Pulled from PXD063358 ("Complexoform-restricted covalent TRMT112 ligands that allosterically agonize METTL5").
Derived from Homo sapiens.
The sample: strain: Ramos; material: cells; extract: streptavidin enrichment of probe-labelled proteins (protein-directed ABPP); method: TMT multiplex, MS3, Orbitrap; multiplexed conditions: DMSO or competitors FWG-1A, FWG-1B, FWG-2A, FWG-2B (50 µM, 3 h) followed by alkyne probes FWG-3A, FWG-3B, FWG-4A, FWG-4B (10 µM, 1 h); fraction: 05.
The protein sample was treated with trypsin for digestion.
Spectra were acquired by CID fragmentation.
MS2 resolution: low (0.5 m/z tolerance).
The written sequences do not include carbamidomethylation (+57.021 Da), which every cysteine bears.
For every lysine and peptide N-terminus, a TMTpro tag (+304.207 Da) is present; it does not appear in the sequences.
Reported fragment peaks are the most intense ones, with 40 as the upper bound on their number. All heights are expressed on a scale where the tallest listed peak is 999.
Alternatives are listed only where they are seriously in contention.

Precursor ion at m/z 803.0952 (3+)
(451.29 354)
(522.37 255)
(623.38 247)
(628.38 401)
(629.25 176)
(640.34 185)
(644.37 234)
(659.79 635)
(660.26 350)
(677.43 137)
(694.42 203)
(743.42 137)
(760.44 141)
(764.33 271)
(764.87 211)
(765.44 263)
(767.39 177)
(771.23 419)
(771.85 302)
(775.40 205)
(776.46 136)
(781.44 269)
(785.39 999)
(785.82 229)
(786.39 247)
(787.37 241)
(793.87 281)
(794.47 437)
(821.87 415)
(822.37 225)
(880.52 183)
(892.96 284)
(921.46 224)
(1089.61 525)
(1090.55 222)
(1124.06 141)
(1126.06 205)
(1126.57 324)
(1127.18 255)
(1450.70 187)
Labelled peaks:
659.79: y10^2
1089.61: b7
821.87: b12^2
451.29: y1
892.96: b14^2
764.33: b11^2
765.44: y5
522.37: y2
623.38: y3
921.46: b5
1090.55: b7 M+1
694.42: y4
880.52: y6
677.43: b3 or y4-NH3
Call: RSEPFPAPPEDDAATAK - 99%
Modifications: only the fixed ones
Chemical formula: C94[13C]14H169N23[15N]4O34
Explained intensity: 37%
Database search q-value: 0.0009
Protein match: Katanin p80 WD40 repeat-containing subunit B1 (KATNB1, Q9BVA0)
Neutral mass: 2406.264 Da